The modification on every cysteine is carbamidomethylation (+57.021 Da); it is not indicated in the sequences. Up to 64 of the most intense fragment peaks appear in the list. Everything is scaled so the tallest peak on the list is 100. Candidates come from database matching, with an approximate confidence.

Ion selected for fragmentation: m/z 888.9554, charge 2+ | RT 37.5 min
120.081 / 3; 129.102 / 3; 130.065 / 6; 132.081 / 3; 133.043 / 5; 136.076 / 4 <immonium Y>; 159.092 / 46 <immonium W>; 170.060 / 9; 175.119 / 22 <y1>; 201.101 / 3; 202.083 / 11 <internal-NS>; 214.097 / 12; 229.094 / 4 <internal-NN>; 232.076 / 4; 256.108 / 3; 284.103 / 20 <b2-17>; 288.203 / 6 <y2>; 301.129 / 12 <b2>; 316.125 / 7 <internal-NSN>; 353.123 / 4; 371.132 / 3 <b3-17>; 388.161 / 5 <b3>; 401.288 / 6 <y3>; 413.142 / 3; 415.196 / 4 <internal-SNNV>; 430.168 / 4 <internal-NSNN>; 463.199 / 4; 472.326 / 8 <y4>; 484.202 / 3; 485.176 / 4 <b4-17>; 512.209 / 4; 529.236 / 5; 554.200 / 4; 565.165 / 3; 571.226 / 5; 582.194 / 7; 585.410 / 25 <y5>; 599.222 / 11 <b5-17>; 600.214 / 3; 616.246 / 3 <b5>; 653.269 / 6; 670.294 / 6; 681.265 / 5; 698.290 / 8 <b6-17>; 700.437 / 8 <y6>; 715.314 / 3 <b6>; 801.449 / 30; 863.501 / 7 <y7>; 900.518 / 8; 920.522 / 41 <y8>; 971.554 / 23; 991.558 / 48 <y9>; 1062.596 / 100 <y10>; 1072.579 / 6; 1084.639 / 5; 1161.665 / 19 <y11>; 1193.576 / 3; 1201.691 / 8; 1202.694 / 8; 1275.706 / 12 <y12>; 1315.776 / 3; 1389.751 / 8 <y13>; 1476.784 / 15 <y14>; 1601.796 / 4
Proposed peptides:
1. WNSNNVAAGYDIALLR - 0.99
Modified residues: none; Precursor error: +0.4 ppm; Explained intensity: 69%; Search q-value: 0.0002; Observed mass: 1775.896 Da

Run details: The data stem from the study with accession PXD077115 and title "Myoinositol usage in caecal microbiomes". Taxonomy: Gallus gallus. Conditions of this sample: material: enrichment culture cell pellet from caecal digesta; treatment: 13C-labelled myo-inositol, 1 mM; dose: 1 mM; time: 8 hour incubation; medium: anaerobic minimal medium, 39 °C. The proteins had been digested by trypsin. For these measurements the instrument was Q Exactive HF and fragmentation was done by HCD.